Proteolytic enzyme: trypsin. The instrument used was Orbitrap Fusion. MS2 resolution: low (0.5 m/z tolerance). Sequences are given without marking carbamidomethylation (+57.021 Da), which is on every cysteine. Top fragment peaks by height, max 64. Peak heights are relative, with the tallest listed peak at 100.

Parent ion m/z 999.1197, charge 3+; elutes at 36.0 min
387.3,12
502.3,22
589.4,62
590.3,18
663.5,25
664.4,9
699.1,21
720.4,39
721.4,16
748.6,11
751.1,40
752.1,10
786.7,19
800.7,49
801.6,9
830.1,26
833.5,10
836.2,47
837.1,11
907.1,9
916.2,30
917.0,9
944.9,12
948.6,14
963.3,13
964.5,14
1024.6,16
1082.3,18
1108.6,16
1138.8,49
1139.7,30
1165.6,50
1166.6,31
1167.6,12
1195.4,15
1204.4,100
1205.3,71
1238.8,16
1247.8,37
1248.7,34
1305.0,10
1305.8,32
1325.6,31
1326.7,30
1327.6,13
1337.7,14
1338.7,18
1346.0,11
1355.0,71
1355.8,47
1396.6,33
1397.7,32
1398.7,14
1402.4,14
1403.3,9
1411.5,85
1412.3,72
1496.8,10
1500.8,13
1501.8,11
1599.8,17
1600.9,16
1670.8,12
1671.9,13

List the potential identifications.
VLTGEEHLDEDVYVACGCDLMSDVLR 0.99

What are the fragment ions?
387.3 y3, 502.3 y4, 589.4 y5, 590.3 y5 iso1, 663.5 y11 2+, 699.1 y12 2+, 720.4 y6, 721.4 y6 iso1, 748.6 y13 2+, 751.1 b13 2+, 800.7 b14 2+, 830.1 y14 2+, 833.5 y7, 836.2 b15 2+, 907.1 b16-H2O 2+, 916.2 b16 2+, 944.9 b17 2+, 948.6 y8, 1024.6 b18 2+, 1082.3 b19 2+, 1108.6 y9, 1138.8 b20 2+, 1165.6 y10, 1166.6 y10 iso1, 1204.4 b21 2+, 1238.8 b22-H2O 2+ or b11, 1247.8 b22 2+, 1305.0 b23 2+, 1325.6 y11, 1326.7 y11 iso1, 1337.7 b12, 1355.0 b24 2+, 1396.6 y12, 1397.7 y12 iso1, 1402.4 b25-H2O 2+, 1411.5 b25 2+, 1500.8 b13, 1501.8 b13 iso1, 1599.8 b14, 1600.9 b14 iso1, 1670.8 b15, 1671.9 b15 iso1

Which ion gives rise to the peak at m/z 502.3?
m/z 502.3 is labelled y4, which refers to the last 4 residues (DVLR), charge 1+.